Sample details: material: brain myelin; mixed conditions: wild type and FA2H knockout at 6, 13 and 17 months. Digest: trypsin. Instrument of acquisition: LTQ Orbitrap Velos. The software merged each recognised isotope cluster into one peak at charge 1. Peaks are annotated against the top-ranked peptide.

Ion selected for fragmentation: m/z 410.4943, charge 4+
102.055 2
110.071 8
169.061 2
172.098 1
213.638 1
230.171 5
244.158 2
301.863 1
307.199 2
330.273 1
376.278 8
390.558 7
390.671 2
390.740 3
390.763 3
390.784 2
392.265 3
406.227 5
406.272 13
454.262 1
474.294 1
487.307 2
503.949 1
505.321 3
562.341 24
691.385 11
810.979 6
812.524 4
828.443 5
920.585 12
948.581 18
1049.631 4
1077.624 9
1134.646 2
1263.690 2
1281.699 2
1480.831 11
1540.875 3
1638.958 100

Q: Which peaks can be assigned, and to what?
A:
102.055 → immonium E
110.071 → immonium H
230.171 → tag ion
244.158 → y_2-18(2+)
376.278 → y_1
454.262 → b_2
487.307 → y_2-18
505.321 → y_2
562.341 → y_3
691.385 → y_4
828.443 → y_5
920.585 → a_4
948.581 → b_4
1049.631 → a_5
1077.624 → b_5
1134.646 → b_6
1263.690 → b_7
1638.958 → prec

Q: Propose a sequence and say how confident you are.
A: [+229.1629]-SHK[+229.1629]HEGEK[+229.1629] (confident, 99%)

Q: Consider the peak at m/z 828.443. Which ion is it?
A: The signal at m/z 828.443 is annotated y_5: the last 5 residues (HEGEK), charge 1+.

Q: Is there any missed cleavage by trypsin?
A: 1, on the C-terminal side of K3.